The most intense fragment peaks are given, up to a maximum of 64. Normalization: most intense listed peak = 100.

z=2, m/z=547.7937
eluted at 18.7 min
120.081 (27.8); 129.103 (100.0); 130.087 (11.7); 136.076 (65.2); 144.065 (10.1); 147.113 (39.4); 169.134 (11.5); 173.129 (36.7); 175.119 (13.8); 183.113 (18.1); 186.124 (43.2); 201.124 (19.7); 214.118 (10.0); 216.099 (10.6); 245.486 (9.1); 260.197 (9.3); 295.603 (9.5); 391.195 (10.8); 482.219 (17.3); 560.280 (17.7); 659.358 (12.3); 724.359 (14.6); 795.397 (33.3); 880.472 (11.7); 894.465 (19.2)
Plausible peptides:
1. SLVANKFC[Carbamidomethyl]R (0.99)
Chemical formula: C47H79N15O13S
Precursor error: +2.4 ppm
Precursor neutral mass: 1093.573 Da
Residues whose order the peaks leave open: S1-L2, N5-K6, F7-C8
Fragment ions:
120.081 (27.8) <imm F>; 129.103 (100.0) <unknown>; 130.087 (11.7) <unknown>; 136.076 (65.2) <unknown>; 144.065 (10.1) <unknown>; 147.113 (39.4) <unknown>; 169.134 (11.5) <unknown>; 173.129 (36.7) <a2>; 175.119 (13.8) <y1>; 183.113 (18.1) <b2-H2O>; 186.124 (43.2) <unknown>; 201.124 (19.7) <b2>; 214.118 (10.0) <unknown>; 216.099 (10.6) <unknown>; 245.486 (9.1) <unknown>; 260.197 (9.3) <unknown>; 295.603 (9.5) <unknown>; 391.195 (10.8) <unknown>; 482.219 (17.3) <y3>; 560.280 (17.7) <unknown>; 659.358 (12.3) <unknown>; 724.359 (14.6) <y5>; 795.397 (33.3) <y6>; 880.472 (11.7) <unknown>; 894.465 (19.2) <y7>

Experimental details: Conditions of this sample: organism: Plasmodium falciparum; strain: NF54; extract: streptavidin pull-down of biotinylated proteins; method: nanoLC-MS/MS Orbitrap Exploris 480 DDA positive mode. The sample was digested using trypsin. Tandem mass spectra were obtained by HCD.